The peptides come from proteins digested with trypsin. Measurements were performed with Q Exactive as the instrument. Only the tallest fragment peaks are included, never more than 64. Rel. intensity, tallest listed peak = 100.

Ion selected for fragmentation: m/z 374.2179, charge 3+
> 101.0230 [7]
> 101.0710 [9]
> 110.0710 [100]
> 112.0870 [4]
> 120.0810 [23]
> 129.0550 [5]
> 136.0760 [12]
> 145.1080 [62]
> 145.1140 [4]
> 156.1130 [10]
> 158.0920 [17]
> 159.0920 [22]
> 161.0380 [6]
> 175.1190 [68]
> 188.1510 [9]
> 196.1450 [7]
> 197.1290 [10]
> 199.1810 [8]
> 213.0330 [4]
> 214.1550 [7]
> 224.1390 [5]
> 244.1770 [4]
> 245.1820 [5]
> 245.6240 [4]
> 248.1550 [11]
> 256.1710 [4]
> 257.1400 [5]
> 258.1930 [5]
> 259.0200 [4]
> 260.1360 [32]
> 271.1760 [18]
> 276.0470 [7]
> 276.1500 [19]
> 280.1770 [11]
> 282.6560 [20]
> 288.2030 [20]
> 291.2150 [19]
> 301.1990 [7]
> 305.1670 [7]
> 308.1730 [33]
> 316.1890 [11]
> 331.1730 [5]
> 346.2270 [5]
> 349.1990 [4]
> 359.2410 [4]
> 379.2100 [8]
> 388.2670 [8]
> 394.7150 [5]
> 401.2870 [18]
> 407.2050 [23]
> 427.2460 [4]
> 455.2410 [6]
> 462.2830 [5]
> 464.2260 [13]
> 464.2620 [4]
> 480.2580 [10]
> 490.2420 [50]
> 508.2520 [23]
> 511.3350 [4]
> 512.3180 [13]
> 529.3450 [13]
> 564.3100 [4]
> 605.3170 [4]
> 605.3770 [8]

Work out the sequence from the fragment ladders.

Precursor: m/z 374.2179; charge: 3+; neutral mass: 1119.632 Da.

Starting from water plus a proton (19.018), the y series reads from the C-terminus:
y1 175.1190: +156.1012 = R
y2 288.2030: +113.0840 = L/I
y3 401.2870: +113.0840 = L/I
y4 529.3450: +128.0580 = Q
Whole peptide (MH+) minus the last y ion: 591.29 = an open gap

We read the b series from the N-terminus, starting from a proton (1.007):
b1 308.1730: +307.1657 = Y with the terminal +144.10
b2 455.2410: +147.0680 = F

From b 455.2410, y 529.3450 and the neutral mass: 137.06 = H

The peptide that matches is (+144.10)-YFHQLLR, with a calculated mass of 1119.631 Da. Telling L from I takes more than these masses.

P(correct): 99%
Peak labels: 110.0710 is immonium H, 175.1190 is y1, 145.1080 is tag ion, 308.1730 is b1, 120.0810 is immonium F, 288.2030 is y2, 401.2870 is y3, 271.1760 is y2-NH3, 158.0920 is y1-NH3, 512.3180 is y4-NH3, 529.3450 is y4, 136.0760 is immonium Y, 280.1770 is a1, 101.0710 is immonium Q, 379.2100 is internal HQL, 455.2410 is b2, 564.3100 is a3, 511.3350 is y4-H2O, 112.0870 is immonium R-NH3, 427.2460 is a2